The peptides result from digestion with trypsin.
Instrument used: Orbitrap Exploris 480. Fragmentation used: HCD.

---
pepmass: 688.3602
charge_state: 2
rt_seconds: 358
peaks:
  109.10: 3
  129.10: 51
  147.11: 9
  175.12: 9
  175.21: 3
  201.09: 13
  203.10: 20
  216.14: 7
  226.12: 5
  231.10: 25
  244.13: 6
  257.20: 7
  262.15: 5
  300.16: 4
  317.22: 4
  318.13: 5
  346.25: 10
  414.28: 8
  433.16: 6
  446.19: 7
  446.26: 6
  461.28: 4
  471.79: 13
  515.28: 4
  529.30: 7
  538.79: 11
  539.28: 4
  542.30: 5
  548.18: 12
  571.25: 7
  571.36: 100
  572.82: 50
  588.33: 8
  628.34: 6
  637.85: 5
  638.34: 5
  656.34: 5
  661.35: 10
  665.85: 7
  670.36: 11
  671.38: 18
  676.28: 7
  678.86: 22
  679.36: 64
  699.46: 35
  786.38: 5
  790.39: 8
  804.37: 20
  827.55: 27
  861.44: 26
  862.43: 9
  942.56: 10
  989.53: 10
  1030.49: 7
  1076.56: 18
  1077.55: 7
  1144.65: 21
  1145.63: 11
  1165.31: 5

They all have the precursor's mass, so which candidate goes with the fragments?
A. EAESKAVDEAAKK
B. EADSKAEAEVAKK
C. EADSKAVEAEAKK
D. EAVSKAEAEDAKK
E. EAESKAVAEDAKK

Select D (EAVSKAEAEDAKK). Matching b and y ions: 6 for A, 5 for B, 5 for C, 13 for D and 6 for E.

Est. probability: 0.99
Annotation: 679.36 = precursor-H2O 2+, 129.10 = y1-H2O, 861.44 = y8, 1076.56 = y10, 201.09 = b2, 538.79 = y10 2+, 989.53 = y9, 346.25 = y3, 661.35 = y6, 147.11 = y1, 588.33 = y11 2+, 790.39 = y7, 257.20 = y2-H2O, 1030.49 = b10, 300.16 = b3, 515.28 = b5